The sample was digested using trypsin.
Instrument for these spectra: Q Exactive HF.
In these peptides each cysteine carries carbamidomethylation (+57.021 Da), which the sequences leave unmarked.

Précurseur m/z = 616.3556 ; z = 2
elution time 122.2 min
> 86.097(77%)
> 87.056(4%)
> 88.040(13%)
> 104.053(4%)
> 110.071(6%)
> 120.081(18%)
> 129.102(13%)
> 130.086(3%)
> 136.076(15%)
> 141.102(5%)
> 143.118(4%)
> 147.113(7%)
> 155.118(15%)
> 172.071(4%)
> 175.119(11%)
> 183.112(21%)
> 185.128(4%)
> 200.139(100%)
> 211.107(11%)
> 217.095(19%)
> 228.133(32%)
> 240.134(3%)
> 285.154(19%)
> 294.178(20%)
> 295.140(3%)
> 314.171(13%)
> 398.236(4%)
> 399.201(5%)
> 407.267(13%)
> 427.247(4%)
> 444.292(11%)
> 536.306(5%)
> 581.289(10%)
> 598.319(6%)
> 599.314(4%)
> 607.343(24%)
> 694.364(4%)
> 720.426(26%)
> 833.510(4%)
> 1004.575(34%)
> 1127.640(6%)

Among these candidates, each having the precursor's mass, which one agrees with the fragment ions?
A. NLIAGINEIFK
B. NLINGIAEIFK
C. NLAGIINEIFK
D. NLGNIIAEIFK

D, peptide NLGNIIAEIFK. Series b and y, matched ions: 6 for A, 8 for B, 6 for C and 11 for D.

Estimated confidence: 0.99
Interpreted peaks: 86.10 imm L/I, 87.06 a1, 120.08 imm F, 129.10 y1-18, 130.09 y1-17, 147.11 y1, 172.07 internal GN, 185.13 internal IA, 200.14 a2, 211.11 b2-17, 228.13 b2, 285.15 b3, 294.18 y2, 314.17 internal IAE, 398.24 internal LGNI, 399.20 b4, 407.27 y3, 536.31 y4, 607.34 y5, 720.43 y6, 833.51 y7, 1004.58 y9